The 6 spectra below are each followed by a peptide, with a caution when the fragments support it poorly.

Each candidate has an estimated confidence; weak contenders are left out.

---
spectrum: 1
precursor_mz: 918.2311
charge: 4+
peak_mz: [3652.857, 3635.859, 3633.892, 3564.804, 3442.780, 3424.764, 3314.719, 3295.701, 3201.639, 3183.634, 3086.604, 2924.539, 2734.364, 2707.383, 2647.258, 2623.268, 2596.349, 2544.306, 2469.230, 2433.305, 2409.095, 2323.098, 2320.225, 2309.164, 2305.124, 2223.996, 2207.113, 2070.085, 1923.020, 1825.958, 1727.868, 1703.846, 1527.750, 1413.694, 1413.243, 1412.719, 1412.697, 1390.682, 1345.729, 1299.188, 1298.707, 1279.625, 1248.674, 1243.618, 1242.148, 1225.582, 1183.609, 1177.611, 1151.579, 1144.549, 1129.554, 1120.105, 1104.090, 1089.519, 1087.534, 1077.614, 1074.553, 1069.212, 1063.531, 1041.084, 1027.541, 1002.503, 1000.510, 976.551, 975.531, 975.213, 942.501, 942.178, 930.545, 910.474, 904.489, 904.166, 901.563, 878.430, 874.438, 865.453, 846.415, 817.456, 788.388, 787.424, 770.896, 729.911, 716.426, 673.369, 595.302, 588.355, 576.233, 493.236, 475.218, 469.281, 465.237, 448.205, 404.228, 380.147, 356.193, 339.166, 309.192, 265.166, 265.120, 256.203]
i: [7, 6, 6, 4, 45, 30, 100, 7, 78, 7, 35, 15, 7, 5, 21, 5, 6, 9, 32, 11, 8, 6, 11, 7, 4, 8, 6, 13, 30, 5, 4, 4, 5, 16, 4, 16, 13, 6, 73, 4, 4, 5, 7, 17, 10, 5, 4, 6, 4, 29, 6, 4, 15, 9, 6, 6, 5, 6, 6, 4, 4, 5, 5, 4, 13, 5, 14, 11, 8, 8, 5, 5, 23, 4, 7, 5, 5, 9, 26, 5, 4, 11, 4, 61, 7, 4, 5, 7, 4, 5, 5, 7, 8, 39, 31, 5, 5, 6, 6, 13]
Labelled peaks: b3-NH3 = 339.17 | b3 = 356.19 | y4 = 448.21 | b4 = 469.28 | y14^2+ = 770.90 | y7 = 788.39 | b14-H2O^2+ = 865.45 | y17-H2O^2+ = 904.49 | y25^3+ = 942.18 | b9 = 1074.55 | y20^2+ = 1104.09 | y10 = 1129.55 | y23^2+ = 1298.71 | y13 = 1412.70 | y25^2+ = 1412.72 | y13 isotope = 1413.69 | y17 = 1825.96 | y18 = 1923.02 | y19 = 2070.09 | y20 = 2207.11 | y21 = 2320.23 | y22 = 2433.31 | y23 = 2596.35 | y27 = 3086.60 | y28-H2O = 3183.63 | y28 = 3201.64 | y29 = 3314.72 | y30-H2O = 3424.76 | y30 = 3442.78
Candidate: NLQLDYVDLYLIHFPVSVKPGEEVIPKDEN[Deamidated]GK
Reliability: fairly confident
Could also be: none
Elemental formula: C169H261N39O52
Precursor error: -0.7 ppm
Order not shown by the fragments: N1-L2, Y6-V7, D8-L9, V16-V18, P20-E22, E23-I25, P26-D28, E29-K32

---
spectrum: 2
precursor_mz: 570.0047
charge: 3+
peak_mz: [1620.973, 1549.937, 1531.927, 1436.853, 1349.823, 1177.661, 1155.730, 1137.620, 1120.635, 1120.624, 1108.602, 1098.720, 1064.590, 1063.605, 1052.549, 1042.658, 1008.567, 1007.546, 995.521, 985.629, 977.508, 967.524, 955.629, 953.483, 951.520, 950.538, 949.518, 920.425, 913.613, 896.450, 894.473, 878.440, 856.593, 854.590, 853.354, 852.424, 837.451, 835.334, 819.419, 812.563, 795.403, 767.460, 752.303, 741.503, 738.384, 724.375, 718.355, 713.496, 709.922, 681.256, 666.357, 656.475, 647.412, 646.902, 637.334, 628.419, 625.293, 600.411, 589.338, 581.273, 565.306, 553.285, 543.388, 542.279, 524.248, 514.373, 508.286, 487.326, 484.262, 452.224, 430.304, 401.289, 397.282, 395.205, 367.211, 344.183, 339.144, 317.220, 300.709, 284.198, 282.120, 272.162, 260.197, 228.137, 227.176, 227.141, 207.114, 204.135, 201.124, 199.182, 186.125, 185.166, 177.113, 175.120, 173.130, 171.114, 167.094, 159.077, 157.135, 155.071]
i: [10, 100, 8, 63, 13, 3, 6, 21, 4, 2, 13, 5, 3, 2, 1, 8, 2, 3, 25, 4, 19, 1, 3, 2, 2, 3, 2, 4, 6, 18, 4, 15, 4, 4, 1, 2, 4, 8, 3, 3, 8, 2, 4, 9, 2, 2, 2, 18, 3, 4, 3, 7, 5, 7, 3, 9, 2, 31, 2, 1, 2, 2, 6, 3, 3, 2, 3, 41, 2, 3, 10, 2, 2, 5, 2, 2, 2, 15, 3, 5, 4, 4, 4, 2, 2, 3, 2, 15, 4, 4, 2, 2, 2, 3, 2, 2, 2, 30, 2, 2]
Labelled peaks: no assignments
Candidate: no confident match

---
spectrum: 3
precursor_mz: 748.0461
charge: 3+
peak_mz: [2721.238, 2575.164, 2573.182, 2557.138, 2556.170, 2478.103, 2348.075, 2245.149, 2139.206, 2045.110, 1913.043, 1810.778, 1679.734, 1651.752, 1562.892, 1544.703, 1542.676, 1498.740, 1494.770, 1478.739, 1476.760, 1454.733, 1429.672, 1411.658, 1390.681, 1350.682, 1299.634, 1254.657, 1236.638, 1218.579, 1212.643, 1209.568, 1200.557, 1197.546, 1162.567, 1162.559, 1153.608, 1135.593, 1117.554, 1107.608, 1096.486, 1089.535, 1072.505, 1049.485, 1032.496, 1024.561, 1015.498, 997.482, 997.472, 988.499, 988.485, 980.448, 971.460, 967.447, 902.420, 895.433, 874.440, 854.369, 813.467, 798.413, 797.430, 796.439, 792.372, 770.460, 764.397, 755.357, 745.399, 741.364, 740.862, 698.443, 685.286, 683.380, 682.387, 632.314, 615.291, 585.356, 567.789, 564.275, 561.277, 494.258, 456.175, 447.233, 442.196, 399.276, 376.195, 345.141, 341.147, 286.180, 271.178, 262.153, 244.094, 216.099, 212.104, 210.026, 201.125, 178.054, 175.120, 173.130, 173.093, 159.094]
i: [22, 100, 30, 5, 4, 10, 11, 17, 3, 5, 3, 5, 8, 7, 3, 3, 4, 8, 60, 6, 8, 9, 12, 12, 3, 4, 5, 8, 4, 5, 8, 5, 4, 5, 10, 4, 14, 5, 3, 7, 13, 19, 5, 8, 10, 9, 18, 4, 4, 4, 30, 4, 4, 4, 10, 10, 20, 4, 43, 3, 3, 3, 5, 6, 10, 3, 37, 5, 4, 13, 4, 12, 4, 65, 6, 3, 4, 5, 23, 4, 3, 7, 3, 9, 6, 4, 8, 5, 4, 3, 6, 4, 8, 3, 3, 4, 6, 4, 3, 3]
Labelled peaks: immonium W = 159.09 | y1 = 175.12 | y2 = 262.15 | internal PNE = 341.15 | internal NET = 345.14 | y3 = 376.20 | b3 = 399.28 | internal PNET = 442.20 | y4 = 447.23 | internal DPNE = 456.18 | y5 = 561.28 | b4 = 585.36 | y6-NH3 = 615.29 | y6 = 632.31 | internal PNETNE = 685.29 | b5 = 698.44 | b12-NH3^2+ = 740.86 | b12-NH3^2+ isotope = 741.36 | y7 = 745.40 | b6-NH3 = 796.44 | b6 = 813.47 | y8 = 874.44 | y9-NH3 = 971.46 | y9 = 988.49 | b8 = 1024.56 | y10-NH3 = 1072.51 | y10 = 1089.54 | b9-H2O = 1135.59 | b9 = 1153.61 | y11-H2O = 1200.56 | y11 = 1218.58 | b10-H2O = 1236.64 | b10 = 1254.66 | b11-H2O = 1350.68 | y13-H2O = 1411.66 | y13 = 1429.67 | y14 = 1544.70
Candidate: KK[Carbamyl]VWLDPNETNEIANANSR
Reliability: leaning
Could also be: K[Carbamyl]KVWLDPNETNEIANANSR [doubtful]
The doubt is over which residue is modified.
Protein: Large ribosomal subunit protein eL19 (RPL19, P84098)

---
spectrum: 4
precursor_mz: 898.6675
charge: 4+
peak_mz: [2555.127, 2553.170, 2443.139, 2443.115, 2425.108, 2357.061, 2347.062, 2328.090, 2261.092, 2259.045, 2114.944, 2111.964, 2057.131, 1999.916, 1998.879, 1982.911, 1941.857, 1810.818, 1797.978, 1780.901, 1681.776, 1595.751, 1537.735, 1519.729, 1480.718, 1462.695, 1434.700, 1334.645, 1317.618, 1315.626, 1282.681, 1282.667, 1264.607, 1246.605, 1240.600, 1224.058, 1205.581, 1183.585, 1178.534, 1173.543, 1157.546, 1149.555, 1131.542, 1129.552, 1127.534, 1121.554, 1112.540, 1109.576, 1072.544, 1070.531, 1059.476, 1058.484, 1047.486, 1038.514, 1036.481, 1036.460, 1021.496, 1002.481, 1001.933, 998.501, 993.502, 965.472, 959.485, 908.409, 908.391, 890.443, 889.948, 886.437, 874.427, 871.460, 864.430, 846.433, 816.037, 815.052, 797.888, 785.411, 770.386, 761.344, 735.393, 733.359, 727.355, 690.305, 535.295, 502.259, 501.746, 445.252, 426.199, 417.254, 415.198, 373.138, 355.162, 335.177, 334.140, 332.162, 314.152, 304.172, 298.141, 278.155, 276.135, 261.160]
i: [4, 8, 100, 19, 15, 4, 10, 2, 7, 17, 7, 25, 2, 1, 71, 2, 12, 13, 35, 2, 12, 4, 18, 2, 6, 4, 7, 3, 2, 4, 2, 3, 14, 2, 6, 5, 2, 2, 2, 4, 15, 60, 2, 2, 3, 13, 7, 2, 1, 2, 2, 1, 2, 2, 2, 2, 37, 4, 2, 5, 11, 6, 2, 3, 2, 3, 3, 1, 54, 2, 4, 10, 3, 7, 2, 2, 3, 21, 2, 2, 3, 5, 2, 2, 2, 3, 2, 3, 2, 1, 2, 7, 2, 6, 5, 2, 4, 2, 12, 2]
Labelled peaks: internal LF = 261.16 | internal FQ = 276.14 | internal PEA = 298.14 | internal PSF-H2O = 314.15 | internal PSF = 332.16 | y2 = 335.18 | y4 = 535.30 | b5 = 690.31 | b6 = 761.34 | y21^3+ = 815.05 | a7 = 846.43 | b7 = 874.43 | a8 = 993.50 | y8 = 998.50 | b8 = 1021.50 | y18-H2O^2+ = 1047.49 | a9 = 1121.55 | y9 = 1127.53 | b9-H2O = 1131.54 | b9 = 1149.56 | y20^2+ = 1173.54 | b21-H2O^2+ = 1224.06 | b10 = 1246.61 | y10 = 1264.61 | b11-H2O = 1315.63 | y12 = 1434.70 | b12-H2O = 1462.70 | b12 = 1480.72 | y14 = 1681.78 | y15 = 1810.82 | y16 = 1941.86 | y17 = 1998.88 | y18 = 2111.96 | y19 = 2259.05 | b20 = 2328.09 | y21-H2O = 2425.11 | y21 = 2443.12 | y22-H2O = 2553.17
Candidate: FRC[Carbamidomethyl]PEALFQPSFLGMESC[Carbamidomethyl]GIHETTFNSIM[Carbamidomethyl]K
Reliability: tentative
Could also be: FRC[Carbamidomethyl]PEALFQPSFLGMESC[Carbamidomethyl]GIHETTFNSIMK[Carbamidomethyl] [doubtful]
The doubt is over which residue is modified.

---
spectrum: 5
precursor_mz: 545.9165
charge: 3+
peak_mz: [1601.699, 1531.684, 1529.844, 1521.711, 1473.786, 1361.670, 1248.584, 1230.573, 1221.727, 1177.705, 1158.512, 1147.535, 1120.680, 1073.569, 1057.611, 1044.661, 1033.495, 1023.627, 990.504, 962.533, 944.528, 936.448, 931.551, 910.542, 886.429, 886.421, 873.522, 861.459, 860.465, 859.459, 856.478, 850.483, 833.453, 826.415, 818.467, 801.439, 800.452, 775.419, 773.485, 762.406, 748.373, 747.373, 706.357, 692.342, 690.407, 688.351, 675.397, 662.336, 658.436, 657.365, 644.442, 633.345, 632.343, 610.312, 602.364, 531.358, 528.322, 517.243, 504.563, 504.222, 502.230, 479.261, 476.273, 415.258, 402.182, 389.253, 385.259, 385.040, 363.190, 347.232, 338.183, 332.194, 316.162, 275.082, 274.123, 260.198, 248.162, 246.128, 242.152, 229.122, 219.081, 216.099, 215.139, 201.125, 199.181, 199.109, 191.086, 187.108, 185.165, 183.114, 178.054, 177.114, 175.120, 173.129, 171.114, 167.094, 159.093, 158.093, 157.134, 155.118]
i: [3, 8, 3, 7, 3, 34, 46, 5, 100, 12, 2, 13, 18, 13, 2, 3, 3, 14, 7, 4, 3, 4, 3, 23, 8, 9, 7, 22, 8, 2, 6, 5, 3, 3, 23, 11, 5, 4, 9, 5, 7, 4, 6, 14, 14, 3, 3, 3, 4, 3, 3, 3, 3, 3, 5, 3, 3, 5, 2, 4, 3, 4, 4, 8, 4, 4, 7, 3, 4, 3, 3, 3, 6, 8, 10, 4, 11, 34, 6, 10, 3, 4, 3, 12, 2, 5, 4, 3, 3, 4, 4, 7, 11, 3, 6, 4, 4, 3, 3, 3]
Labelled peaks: y1-NH3 = 158.09 | y1 = 175.12 | b2 = 275.08 | y3 = 389.25 | y6 = 692.34 | y7 = 886.42 | y8 = 1033.50 | y9 = 1147.54 | y10-H2O = 1230.57 | y10 = 1248.58 | y11 = 1361.67 | y12 = 1521.71
Candidate: NC[Carbamidomethyl]LTNFH[Carbamidomethyl]GMDLTR
Reliability: leaning
Could also be: NC[Carbamidomethyl]LTNFHGM[Carbamidomethyl]DLTR [doubtful]
The doubt is over which residue is modified.

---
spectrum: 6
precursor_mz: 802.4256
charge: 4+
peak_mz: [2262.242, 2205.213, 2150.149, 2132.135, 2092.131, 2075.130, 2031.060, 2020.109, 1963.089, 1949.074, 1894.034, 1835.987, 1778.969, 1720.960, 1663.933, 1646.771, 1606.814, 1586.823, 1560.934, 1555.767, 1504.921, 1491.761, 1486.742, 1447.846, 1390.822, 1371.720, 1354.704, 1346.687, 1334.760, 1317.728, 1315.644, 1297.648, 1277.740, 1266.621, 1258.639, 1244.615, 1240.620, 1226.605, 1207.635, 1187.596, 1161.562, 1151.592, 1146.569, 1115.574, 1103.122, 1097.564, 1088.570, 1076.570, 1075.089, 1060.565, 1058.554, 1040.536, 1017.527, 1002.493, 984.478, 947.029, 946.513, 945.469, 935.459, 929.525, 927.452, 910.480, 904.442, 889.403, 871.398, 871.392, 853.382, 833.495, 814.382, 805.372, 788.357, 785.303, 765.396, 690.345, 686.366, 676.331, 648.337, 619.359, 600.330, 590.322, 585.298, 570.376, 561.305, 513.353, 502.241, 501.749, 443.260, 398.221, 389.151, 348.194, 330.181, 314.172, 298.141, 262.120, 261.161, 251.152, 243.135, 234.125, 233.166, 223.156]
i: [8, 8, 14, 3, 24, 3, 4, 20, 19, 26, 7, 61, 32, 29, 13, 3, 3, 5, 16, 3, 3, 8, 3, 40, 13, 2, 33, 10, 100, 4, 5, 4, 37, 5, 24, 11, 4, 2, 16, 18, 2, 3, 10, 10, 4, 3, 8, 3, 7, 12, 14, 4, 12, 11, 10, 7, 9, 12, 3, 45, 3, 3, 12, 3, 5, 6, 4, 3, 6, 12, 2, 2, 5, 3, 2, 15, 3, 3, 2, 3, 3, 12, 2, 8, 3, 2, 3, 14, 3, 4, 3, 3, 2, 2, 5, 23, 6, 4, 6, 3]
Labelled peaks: internal LE = 243.14 | internal LEA = 314.17 | internal LDC[Carbamidomethyl] = 389.15 | y4 = 570.38 | b12-H2O^2+ = 585.30 | y10^2+ = 619.36 | b14^2+ = 686.37 | b9-H2O = 814.38 | b10-H2O = 927.45 | b10 = 945.47 | b11-H2O = 1040.54 | b11 = 1058.55 | y18^2+ = 1075.09 | b12 = 1187.60 | b13-H2O = 1240.62 | b13 = 1258.64 | y23^2+ = 1317.73 | y11 = 1334.76 | b14-NH3 = 1354.70 | b14 = 1371.72 | y12 = 1447.85 | b15 = 1486.74 | y13 = 1560.93 | b16 = 1646.77 | y14 = 1720.96 | y15 = 1835.99 | y16 = 1949.07 | y17 = 2020.11 | y18-NH3 = 2132.14 | y19 = 2262.24
Candidate: KDGNASGTTLLEALDC[Carbamidomethyl]ILPPTRPTDK[Carbamidomethyl]PLR
Reliability: doubtful
Could also be: [Carbamidomethyl]-KDGNASGTTLLEALDC[Carbamidomethyl]ILPPTRPTDKPLR [doubtful]
The doubt is over which residue is modified.

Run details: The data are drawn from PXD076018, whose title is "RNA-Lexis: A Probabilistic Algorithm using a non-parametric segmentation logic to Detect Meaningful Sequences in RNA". Taxon: Homo sapiens. Proteins were proteolysed with trypsin. Instrument: Orbitrap Exploris 480. Charge deconvolution was applied to those fragments whose charge was readable.